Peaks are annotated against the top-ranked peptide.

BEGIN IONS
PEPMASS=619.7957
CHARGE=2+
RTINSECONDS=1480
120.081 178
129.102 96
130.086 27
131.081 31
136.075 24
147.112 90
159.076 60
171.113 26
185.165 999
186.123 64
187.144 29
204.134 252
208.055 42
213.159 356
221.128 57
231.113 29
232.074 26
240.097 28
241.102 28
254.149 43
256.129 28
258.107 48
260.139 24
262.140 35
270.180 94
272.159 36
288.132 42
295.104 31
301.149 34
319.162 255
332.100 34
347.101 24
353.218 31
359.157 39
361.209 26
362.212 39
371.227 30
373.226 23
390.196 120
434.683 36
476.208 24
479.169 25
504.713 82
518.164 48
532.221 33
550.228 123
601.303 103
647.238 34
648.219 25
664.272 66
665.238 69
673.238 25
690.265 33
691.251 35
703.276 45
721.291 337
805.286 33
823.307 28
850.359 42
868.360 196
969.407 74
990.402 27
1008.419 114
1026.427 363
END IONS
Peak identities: 147.112 y1 +K | 204.134 y2 +G | 319.162 y3 +N[Deamidated] | 390.196 y4 +A | 550.228 y5 +C[Carbamidomethyl] | 664.272 y6 +N | 721.291 y7 +G | 868.360 y8 +F | 434.683 y8++ | 969.407 y9 +T | 1026.427 y10 +G | 213.159 b2 +VL | 270.180 b3 +G | 371.227 b4 +T | 129.102 y1-H2O | 130.086 y1-NH3 | 186.123 y2-H2O | 301.149 y3-H2O | 647.238 y6-NH3 | 1008.419 y10-H2O | 504.713 y10-H2O++ | 353.218 b4-H2O | 185.165 a2 | 131.081 int. GT-CO | 159.076 int. GT | 171.113 int. LG | 232.074 int. C[Carbamidomethyl]A | 254.149 int. LGT-H2O | 272.159 int. LGT | 332.100 int. GNC[Carbamidomethyl] | 347.101 int. C[Carbamidomethyl]AN[Deamidated] | 479.169 int. FGNC[Carbamidomethyl] | 120.081 imm. F
Proposed peptide: VLGTFGNC[Carbamidomethyl]AN[Deamidated]GK
Conf.: 0.99
Error: +0.6 ppm | Cleavages seen: 10 of 11 | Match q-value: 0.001 | Neutral mass: 1237.577 Da

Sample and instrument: The protease here was trypsin. Precursors were fragmented using HCD; instrument: Q Exactive.